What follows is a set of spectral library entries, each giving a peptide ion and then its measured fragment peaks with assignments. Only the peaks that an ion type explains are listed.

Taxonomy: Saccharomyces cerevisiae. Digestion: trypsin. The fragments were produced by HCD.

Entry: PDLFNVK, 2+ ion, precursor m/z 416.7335
120.081|0.83 [Imm-F]
129.103|0.66 [y1-H2O]
130.087|0.44 [y1-NH3]
147.113|0.58 [y1]
185.093|0.54 [a2]
186.125|0.14 [int(NV-CO)]
201.124|0.19 [int(DL-CO)]
213.088|0.76 [b2]
214.119|0.06 [int(NV)]
228.171|0.06 [y2-H2O]
229.119|0.27 [int(DL)]
233.165|0.11 [int(LF-CO)]
246.181|0.32 [y2]
261.162|0.09 [int(LF)]
262.119|0.35 [int(FN)]
326.173|0.34 [b3]
343.200|0.16 [y3-NH3]
360.224|0.34 [y3]
375.204|0.27 [int(LFN)]
376.191|0.28 [int(DLF)]
445.246|0.10 [a4]
473.239|0.12 [b4]
507.293|0.42 [y4]
570.261|0.08 [b5-NH3]
587.286|0.13 [b5]
620.381|0.49 [y5]
718.382|0.09 [y6-NH3]
735.407|1.00 [y6]
Est. probability: 99%